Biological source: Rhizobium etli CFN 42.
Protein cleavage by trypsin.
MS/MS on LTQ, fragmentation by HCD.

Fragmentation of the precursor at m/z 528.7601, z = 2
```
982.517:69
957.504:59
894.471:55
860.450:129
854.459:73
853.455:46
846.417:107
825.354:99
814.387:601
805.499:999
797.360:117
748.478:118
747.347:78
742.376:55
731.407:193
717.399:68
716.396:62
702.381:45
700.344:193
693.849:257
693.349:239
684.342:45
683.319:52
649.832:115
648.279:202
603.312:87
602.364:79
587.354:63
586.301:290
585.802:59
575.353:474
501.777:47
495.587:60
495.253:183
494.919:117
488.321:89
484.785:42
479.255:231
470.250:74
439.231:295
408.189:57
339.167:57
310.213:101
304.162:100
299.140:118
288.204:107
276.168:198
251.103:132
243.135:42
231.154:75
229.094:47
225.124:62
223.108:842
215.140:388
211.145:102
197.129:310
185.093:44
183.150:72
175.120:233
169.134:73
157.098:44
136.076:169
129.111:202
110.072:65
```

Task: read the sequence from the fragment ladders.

Taking the precursor at m/z 528.7601 with its charge of 2+, we get a neutral mass of 1055.506 Da.

y ladder, starting at 19.018 for water plus a proton, read from the C-terminus:
y1 175.120: +156.102 = R
y2 276.168: +101.048 = T
y3 439.231: +163.063 = Y
y4 586.301: +147.070 = F
y5 700.344: +114.043 = N
y6 814.387: +114.043 = N
Going from the last y ion to the whole peptide (MH+): 242.13 = maybe E + L/I, or K + N; order not shown

The steps fix {242.13}NNFYTR, where a mass stands for residues that they leave open.

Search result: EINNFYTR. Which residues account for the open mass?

Gap 242.13 -> EI (242.127)
Calculated mass 1055.504 Da; observed 1055.506 Da.

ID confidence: confident
Fragment ions:
| m/z | ion |
|---|---|
| 175.120 | y1+ +R |
| 276.168 | y2+ +T |
| 439.231 | y3+ +Y |
| 586.301 | y4+ +F |
| 700.344 | y5+ +N |
| 814.387 | y6+ +N |
| 243.135 | b2+ +EI |
| 683.319 | y5-NH3+ |
| 797.360 | y6-NH3+ |
| 225.124 | b2-H2O+ |
| 339.167 | b3-H2O+ |
| 215.140 | a2+ |
| 136.076 | imm Y |